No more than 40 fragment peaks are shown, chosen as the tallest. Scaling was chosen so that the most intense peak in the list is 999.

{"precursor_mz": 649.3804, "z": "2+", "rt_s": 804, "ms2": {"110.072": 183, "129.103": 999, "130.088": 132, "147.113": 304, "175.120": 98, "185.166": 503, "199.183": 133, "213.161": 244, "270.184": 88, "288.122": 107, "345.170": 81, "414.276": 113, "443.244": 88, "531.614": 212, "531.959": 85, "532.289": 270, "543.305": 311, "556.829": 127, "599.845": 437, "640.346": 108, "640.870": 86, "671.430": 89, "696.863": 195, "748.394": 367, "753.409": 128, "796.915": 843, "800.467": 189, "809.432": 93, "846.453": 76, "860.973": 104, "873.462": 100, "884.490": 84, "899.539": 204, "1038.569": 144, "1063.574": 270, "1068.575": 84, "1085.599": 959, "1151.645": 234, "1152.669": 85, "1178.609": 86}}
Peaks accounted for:
y1 +K 147.113
y4 +PGI 414.276
y6 +RT 671.430
y7 +E 800.467
y8 +V 899.539
y10 +GE 1085.599
y10^2 543.305
y11^2 +L 599.845
b2 +VL 213.161
b3 +G 270.184
b8 884.490
b10 +PG 1038.569
b11 +I 1151.645
y1-H2O 129.103
y1-NH3 130.088
y10-NH3 1068.575
a2 185.166
p-NH3^2 640.870
Match: VLGEVERTPGIK
Est. probability: 99%
Modified residues: none
Elemental formula: C57H100N16O18
Calculated monoisotopic mass: 1296.7402 Da
Precursor error: +4.7 ppm
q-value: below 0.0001

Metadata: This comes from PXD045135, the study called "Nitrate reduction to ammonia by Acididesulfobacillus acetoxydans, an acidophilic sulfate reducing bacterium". Species sampled: Acididesulfobacillus acetoxydans. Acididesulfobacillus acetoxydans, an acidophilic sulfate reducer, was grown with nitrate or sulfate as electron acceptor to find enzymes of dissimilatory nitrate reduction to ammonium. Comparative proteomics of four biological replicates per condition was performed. Experimental condition: strain: DSM 29876; material: cells; medium: anoxic basal medium with glycerol and yeast extract; time: mid-exponential phase; treatment: sulfate as electron acceptor (20 mM sulfate). Enzyme used for proteolysis: trypsin. MS instrument: Orbitrap Exploris 480 | fragmentation: HCD.